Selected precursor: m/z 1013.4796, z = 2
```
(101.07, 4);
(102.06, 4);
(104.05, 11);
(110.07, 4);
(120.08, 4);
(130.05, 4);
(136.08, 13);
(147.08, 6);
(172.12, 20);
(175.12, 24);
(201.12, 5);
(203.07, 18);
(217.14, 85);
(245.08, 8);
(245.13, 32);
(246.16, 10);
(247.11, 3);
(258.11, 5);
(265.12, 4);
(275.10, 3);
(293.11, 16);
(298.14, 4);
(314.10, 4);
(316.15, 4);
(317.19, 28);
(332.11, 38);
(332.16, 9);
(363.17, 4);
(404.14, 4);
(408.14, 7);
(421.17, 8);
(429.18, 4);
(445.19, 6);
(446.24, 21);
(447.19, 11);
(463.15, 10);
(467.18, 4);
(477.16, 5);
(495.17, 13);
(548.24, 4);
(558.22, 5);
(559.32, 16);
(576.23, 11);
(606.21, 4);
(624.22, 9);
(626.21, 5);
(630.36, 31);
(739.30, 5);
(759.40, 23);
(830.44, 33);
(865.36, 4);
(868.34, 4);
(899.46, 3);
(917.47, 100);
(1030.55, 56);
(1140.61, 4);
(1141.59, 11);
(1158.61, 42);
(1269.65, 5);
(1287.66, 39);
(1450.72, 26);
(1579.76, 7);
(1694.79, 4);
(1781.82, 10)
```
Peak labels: y1+ = 175.12, y2+ = 246.16, y3+ = 317.19, y4+ = 446.24, y5+ = 559.32, y6+ = 630.36, y7+ = 759.40, y8+ = 830.44, y9+ = 917.47, y10+ = 1030.55, y11+ = 1158.61, y12+ = 1287.66, y13+ = 1450.72, y14+ = 1579.76, y15+ = 1694.79, y16+ = 1781.82, b2+ = 245.13, b3+ = 332.16, b4+ = 447.19, b5+ = 576.23, b6+ = 739.30, b7+ = 868.34, y9-H2O+ = 899.46, y11-H2O+ = 1140.61, y11-NH3+ = 1141.59, y12-H2O+ = 1269.65, b4-H2O+ = 429.18, b5-H2O+ = 558.22, a2+ = 217.14, a5+ = 548.24, IS internal = 201.12, SD internal = 203.07, DE internal = 245.08, EQ internal = 258.11, EY-CO internal = 265.12, EY-H2O internal = 275.10, EY internal = 293.11, ISD-H2O internal = 298.14, SDE-H2O internal = 314.10, ISD internal = 316.15, SDE internal = 332.11, DEY internal = 408.14, YEQ internal = 421.17, ISDE internal = 445.19, SDEY internal = 495.17, immonium Q = 101.07, immonium E = 102.06, immonium M = 104.05, immonium Y = 136.08
Sequence: MISDEYEQLSAEALEAAR - high, 99%
Molecular formula: C85H136N22O33S | Explained intensity: 90% | Backbone bonds with an ion: 16 of 17 | Observed mass: 2024.945 Da | Order not shown by the fragments: M1-I2

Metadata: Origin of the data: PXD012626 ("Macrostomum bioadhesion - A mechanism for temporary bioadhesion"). Species sampled: Macrostomum lignano. Experimental condition: strain: DV1; material: tail tissue; extract: deglycosylated. Proteolysis: trypsin. Recorded with HCD fragmentation (instrument: Q Exactive).